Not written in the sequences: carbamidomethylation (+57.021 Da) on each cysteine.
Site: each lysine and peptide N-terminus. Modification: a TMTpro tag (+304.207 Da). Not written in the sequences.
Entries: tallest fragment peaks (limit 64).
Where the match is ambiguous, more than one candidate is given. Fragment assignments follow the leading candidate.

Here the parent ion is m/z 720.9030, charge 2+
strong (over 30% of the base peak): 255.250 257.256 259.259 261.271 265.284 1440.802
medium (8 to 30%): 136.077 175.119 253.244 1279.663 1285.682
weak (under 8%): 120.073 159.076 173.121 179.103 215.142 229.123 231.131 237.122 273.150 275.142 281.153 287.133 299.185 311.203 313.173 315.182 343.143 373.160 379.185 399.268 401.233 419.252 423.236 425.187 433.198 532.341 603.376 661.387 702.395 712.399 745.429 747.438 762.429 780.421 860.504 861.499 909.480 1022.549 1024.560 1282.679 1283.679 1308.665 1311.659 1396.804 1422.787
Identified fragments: 175.119 -> y1; 780.421 -> y6; 1022.549 -> y8; 419.252 -> b1; 532.341 -> b2; 661.387 -> b3; 762.429 -> b4; 861.499 -> b5; 1024.560 -> b6; 287.133 -> y2-NH3; 712.399 -> precursor-NH3 2+; 1440.802 -> precursor; 136.077 -> imm. Y
ID: NLETVYLER
Estimated confidence: fairly high
Molecular formula: C58[13C]7H106N14[15N]2O20; Calculated mass: 1439.7945 Da; Bond coverage: 7 of 8; Residues the ladder does not order: L7-E8

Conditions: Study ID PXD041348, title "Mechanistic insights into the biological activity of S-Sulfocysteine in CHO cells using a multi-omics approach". Biological source: Cricetulus griseus. Sample conditions: run type: fraction series; strain: CHO-K1 GS; material: cells; extract: tryptic peptides, high pH reversed-phase fraction; fraction: fraction 2. Digestion: trypsin. The data come from timsTOF Pro.